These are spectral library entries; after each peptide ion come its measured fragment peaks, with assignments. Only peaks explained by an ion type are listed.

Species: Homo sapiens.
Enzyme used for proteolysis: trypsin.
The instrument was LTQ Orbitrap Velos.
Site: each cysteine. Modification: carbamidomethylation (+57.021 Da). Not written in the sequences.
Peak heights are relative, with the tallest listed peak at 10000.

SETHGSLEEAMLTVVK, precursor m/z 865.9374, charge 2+
mz 129.102 abund 2852 "y1-18"
mz 130.085 abund 3328 "y1-17"
mz 147.112 abund 4587 "y1"
mz 173.129 abund 641 "int. SL-28"
mz 189.087 abund 896 "a2"
mz 195.087 abund 1211 "int. HG"
mz 201.123 abund 1227 "int. SL"
mz 211.119 abund 1125 "int. TH-28"
mz 217.081 abund 1620 "b2"
mz 228.171 abund 1009 "y2-18"
mz 239.113 abund 1382 "int. TH"
mz 246.181 abund 6318 "y2"
mz 446.296 abund 1132 "y4"
mz 455.190 abund 2812 "b4"
mz 521.227 abund 2717 "b10^2+"
mz 599.240 abund 3289 "b6"
mz 694.314 abund 1200 "b7-18"
mz 841.372 abund 1439 "b8"
mz 970.406 abund 5083 "b9"
mz 1041.448 abund 10000 "b10"
mz 1172.484 abund 4072 "b11"
Estimated confidence: 99%

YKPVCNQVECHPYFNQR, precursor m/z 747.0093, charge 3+
mz 175.118 abund 579 "y1"
mz 292.166 abund 551 "b2"
mz 303.178 abund 312 "y2"
mz 357.160 abund 1117 "int. PVC"
mz 403.140 abund 1065 "int. CNQ"
mz 417.220 abund 967 "y3"
mz 471.203 abund 920 "int. PVCN"
mz 564.288 abund 1617 "y4"
mz 599.260 abund 458 "int. PVCNQ"
mz 727.355 abund 1300 "y5"
mz 824.405 abund 10000 "y6"
mz 961.465 abund 1465 "y7"
mz 1121.493 abund 1995 "y8"
mz 1250.531 abund 1882 "y9"
Estimated confidence: 99%

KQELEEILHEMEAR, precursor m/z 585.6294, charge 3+
mz 158.092 abund 642 "y1-17"
mz 175.119 abund 3943 "y1"
mz 215.138 abund 3298 "int. EL-28"
mz 225.123 abund 492 "int. EL-18"
mz 229.129 abund 616 "y2-17"
mz 230.113 abund 480 "int. QE-28"
mz 239.113 abund 685 "int. HE-28"
mz 240.098 abund 983 "int. QE-18"
mz 240.133 abund 1635 "b2-17"
mz 241.081 abund 2087 "int. EE-18"
mz 243.134 abund 2910 "int. EL"
mz 246.156 abund 7197 "y2"
mz 251.149 abund 1084 "int. LH"
mz 257.160 abund 468 "b2"
mz 258.108 abund 2241 "int. QE"
mz 259.092 abund 2362 "int. EE"
mz 267.109 abund 1097 "int. HE"
mz 353.180 abund 630 "int. QEL-18"
mz 354.166 abund 2267 "int. ELE-18"
mz 371.193 abund 709 "int. QEL"
mz 372.176 abund 3271 "int. ELE"
mz 380.193 abund 903 "int. LHE"
mz 386.673 abund 3555 "y6^2+"
mz 506.239 abund 6001 "y4"
mz 617.275 abund 849 "y5-18"
mz 635.279 abund 7954 "y5"
mz 755.313 abund 786 "y6-17"
mz 757.379 abund 1049 "b6"
mz 772.339 abund 10000 "y6"
mz 870.461 abund 1046 "b7"
mz 885.424 abund 5015 "y7"
mz 998.513 abund 2076 "y8"
mz 1127.550 abund 2250 "y9"
mz 1256.597 abund 2047 "y10"
Estimated confidence: 99%